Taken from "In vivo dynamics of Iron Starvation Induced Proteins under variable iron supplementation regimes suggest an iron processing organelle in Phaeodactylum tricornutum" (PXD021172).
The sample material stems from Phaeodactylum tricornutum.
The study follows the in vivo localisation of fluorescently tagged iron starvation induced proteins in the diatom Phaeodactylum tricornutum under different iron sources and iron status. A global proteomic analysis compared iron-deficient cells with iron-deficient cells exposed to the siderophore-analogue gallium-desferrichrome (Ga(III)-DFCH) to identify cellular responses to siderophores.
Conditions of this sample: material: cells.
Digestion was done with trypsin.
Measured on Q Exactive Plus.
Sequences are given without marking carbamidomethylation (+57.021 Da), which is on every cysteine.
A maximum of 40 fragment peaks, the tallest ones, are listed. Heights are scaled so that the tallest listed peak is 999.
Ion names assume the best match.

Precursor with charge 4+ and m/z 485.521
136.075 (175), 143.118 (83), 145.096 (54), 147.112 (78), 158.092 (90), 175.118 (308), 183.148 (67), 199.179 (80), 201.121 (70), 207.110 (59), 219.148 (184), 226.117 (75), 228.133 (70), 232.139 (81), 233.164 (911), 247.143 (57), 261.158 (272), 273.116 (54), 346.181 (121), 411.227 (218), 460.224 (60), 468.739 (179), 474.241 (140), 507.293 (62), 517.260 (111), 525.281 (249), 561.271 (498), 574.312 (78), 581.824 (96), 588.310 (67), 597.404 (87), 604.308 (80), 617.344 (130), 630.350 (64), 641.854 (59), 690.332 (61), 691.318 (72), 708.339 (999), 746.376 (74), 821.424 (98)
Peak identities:
* 158.092 = y1-NH3
* 175.118 = y1
* 183.148 = a2
* 411.227 = y7^2
* 460.224 = y8-NH3^2
* 468.739 = y8^2
* 507.293 = b5
* 525.281 = y9^2
* 581.824 = y10^2
* 617.344 = y11^2
Candidate: LPAPQAQAIIDAAHRPNR
Estimated probability: 0.90
Alternative assignments: none
Modified residues: none
Bond coverage: 7 of 17
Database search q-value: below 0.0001
Organism: Phaeodactylum tricornutum
Observed mass: 1938.055 Da
Stretches of unproven order: L1-Q5, A6-Q7, A12-N17